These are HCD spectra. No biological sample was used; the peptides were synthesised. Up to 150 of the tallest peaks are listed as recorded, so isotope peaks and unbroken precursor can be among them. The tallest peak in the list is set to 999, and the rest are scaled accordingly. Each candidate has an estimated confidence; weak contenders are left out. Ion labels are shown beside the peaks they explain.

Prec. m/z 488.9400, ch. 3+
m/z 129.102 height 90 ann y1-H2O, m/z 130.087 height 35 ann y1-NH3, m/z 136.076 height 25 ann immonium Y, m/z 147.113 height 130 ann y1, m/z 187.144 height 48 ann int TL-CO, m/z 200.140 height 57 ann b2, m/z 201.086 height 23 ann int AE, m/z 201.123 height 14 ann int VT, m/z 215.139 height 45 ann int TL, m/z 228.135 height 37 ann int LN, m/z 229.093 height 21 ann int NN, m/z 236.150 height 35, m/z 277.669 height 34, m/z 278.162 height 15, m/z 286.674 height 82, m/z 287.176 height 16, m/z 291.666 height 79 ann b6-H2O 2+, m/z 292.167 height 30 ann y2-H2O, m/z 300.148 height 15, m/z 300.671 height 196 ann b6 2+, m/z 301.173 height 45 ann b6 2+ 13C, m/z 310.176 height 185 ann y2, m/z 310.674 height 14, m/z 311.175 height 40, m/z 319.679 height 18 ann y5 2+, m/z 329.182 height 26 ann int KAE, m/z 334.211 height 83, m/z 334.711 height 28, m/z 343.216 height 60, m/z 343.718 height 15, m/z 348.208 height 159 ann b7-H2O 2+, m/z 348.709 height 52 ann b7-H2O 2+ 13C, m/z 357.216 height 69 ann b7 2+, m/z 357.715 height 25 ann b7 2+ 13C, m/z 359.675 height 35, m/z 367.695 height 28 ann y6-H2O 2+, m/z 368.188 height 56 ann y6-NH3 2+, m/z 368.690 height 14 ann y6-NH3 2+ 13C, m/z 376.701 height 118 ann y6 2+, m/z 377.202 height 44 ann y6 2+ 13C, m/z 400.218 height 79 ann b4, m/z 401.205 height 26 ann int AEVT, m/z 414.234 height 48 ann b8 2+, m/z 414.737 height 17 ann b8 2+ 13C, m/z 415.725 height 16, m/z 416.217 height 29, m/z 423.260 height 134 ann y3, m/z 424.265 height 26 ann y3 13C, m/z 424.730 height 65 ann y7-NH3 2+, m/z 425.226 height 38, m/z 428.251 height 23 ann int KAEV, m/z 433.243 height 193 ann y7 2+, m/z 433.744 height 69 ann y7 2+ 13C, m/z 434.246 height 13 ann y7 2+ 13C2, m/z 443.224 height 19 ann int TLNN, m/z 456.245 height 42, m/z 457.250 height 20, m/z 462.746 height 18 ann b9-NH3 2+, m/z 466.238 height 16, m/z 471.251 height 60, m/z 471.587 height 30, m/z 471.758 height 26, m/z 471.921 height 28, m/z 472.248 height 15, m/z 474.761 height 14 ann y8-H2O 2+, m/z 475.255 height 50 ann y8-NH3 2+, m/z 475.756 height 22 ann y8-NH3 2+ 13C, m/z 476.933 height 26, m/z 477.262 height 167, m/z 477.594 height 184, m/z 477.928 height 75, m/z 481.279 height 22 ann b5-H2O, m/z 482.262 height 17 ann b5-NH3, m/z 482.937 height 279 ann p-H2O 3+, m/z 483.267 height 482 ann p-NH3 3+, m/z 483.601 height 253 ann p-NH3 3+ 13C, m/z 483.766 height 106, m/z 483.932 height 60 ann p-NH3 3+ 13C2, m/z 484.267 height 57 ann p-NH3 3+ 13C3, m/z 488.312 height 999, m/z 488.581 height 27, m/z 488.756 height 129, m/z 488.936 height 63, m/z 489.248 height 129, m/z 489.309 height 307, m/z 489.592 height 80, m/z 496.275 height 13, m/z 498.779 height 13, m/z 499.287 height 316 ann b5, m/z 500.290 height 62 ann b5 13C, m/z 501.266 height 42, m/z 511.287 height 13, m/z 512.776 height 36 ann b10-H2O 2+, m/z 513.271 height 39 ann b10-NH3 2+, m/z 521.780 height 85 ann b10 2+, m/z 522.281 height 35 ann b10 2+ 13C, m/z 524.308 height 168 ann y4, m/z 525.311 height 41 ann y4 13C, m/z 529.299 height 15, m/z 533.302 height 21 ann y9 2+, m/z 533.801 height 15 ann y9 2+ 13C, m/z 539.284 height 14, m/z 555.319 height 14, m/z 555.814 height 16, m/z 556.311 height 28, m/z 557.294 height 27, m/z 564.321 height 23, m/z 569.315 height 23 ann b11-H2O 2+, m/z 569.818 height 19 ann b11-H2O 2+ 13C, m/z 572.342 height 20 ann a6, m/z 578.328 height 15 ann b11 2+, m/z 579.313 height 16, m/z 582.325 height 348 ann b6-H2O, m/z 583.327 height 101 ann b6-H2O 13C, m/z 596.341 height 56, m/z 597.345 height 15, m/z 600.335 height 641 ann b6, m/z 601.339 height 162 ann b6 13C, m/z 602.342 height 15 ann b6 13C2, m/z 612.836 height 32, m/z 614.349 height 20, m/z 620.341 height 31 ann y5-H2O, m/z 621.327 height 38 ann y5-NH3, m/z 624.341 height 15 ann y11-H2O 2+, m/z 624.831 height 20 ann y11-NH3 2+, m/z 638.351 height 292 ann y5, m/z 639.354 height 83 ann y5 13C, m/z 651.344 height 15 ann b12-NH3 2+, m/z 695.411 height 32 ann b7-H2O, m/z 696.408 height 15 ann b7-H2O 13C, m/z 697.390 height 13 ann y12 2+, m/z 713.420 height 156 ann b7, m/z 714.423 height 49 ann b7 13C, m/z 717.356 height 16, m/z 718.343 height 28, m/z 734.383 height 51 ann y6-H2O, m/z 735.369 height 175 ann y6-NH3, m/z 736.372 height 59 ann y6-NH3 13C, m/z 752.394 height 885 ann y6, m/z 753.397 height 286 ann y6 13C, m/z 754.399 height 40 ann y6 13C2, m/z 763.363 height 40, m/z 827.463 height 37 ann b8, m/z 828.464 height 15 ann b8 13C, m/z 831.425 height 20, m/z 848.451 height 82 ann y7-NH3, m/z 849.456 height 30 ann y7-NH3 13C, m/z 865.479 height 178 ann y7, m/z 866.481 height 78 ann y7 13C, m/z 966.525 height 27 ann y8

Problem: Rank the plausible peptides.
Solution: AKAEVTLNNTIYK (prob. 0.98)